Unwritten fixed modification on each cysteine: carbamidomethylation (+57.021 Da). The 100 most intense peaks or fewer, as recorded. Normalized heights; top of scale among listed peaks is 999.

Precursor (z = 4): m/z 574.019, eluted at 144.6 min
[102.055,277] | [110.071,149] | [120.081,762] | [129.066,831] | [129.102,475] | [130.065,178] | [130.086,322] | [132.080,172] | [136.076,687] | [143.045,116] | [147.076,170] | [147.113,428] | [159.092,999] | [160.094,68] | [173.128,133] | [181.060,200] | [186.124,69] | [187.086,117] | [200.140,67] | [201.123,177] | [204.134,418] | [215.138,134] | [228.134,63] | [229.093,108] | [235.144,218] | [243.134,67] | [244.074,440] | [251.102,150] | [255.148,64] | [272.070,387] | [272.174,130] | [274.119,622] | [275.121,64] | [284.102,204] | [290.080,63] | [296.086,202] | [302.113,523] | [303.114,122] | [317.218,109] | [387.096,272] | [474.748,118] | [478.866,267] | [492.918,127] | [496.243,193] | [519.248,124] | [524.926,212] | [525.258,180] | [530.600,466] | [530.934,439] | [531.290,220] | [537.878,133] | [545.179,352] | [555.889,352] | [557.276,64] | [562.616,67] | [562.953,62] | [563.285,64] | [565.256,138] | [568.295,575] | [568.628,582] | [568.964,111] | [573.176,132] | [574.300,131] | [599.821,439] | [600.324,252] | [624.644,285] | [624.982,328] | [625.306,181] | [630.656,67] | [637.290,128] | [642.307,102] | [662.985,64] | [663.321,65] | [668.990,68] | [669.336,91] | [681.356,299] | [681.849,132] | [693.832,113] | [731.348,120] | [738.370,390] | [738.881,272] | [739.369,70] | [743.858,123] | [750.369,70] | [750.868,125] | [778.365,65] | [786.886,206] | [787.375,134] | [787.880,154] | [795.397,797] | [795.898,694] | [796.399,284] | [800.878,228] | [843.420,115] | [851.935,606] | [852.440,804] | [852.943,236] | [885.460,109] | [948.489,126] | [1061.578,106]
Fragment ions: 147.113 (y1 +K), 204.134 (y2 +G), 317.218 (y3 +I), 948.489 (y8), 474.748 (y8^2+), 1061.578 (y9 +L), 531.290 (y9^2+), 599.821 (y10^2+ +H), 681.356 (y11^2+ +Y), 738.370 (y12^2+ +N), 795.397 (y13^2+ +N), 530.600 (y13^3+), 851.935 (y14^2+ +L), 568.295 (y14^3+), 290.080 (b2 +EC), 129.102 (y1-H2O), 130.086 (y1-NH3), 186.124 (y2-H2O), 786.886 (y13-NH3^2+), 843.420 (y14-NH3^2+), 272.070 (b2-H2O), 387.096 (b3-H2O), 102.055 (a1), 200.140 (LN-CO internal), 215.138 (LT internal), 228.134 (LN internal), 229.093 (NN internal), 274.119 (DW-CO internal), 302.113 (DW internal), 110.071 (Imm-H), 136.076 (Imm-Y), 159.092 (Imm-W), 160.094 (Imm-W isotope), 275.121 (DW-CO internal isotope), 303.114 (DW internal isotope), 530.934 (y13^3+ isotope), 568.628 (y14^3+ isotope), 568.964 (y14^3+ 2nd isotope), 600.324 (y10^2+ isotope), 795.898 (y13^2+ isotope), 796.399 (y13^2+ 2nd isotope), 852.440 (y14^2+ isotope), 852.943 (y14^2+ 2nd isotope)
Peptide call: ECDWLNNYHLTCRDVIGK
Certainty: very high
Bonds covered: 11 of 17
Species: Homo sapiens
Neutral mass: 2292.047 Da

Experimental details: This one is from Homo sapiens. The proteins were cleaved with trypsin. Fragment ions were generated by HCD.